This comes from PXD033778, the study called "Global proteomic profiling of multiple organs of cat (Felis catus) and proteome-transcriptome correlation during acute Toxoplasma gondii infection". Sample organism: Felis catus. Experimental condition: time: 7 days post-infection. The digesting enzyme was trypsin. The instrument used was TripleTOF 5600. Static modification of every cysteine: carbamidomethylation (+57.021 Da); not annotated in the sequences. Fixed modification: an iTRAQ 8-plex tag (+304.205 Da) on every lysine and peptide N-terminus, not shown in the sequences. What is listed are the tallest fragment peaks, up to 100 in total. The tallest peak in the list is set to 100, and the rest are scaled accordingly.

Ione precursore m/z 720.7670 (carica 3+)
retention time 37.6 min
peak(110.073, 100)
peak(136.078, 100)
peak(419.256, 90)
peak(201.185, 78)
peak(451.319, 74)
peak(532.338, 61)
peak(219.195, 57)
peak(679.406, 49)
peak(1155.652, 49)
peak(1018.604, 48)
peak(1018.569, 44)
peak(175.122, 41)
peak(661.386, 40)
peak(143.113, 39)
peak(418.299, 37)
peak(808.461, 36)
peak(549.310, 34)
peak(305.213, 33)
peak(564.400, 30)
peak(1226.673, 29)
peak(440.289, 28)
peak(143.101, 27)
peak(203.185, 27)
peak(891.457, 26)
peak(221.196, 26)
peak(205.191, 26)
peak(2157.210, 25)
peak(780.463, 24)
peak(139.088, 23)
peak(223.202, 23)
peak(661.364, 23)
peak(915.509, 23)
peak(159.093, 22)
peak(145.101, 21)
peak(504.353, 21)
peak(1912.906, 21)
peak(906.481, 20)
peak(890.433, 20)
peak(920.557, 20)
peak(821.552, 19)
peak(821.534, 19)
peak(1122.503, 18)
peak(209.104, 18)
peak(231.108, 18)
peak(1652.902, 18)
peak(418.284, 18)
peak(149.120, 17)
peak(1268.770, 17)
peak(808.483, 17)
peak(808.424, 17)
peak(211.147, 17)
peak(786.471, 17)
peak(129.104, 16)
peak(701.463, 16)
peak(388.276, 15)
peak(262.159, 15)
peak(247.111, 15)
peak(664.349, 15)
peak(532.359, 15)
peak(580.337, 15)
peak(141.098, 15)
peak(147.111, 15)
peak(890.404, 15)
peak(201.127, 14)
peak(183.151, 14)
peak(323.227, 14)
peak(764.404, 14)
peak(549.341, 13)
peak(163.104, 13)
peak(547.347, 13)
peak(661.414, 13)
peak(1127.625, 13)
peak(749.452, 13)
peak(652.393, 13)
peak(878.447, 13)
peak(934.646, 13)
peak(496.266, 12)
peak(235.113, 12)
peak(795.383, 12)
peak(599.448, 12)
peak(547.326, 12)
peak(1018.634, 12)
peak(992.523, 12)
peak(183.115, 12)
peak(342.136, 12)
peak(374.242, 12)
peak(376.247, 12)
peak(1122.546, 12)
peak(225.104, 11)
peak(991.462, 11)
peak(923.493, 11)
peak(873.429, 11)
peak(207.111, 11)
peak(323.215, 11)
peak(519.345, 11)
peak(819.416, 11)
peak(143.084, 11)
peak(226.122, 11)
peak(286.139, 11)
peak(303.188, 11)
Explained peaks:
451.32 y(1) +K
564.40 y(2) +L
821.53 y(5) +TGV
934.65 y(6) +I
418.30 b(1) +L
547.35 b(2) +E
661.39 b(3) +N
808.46 b(4) +F
1018.60 b(6) +PI
1155.65 b(7) +H
1226.67 b(8) +A
519.35 a(2)
780.46 a(4)
110.07 immonium H
305.21 intact tag
Potential peptides:
* LENFPIHAITGVLK 0.99
Elemental formula: C87[13C]14H166N24[15N]2O25; Precursor error: -6.3 ppm; Intensity explained: 24%; Bond coverage: 10 of 13; Measured neutral mass: 2159.279 Da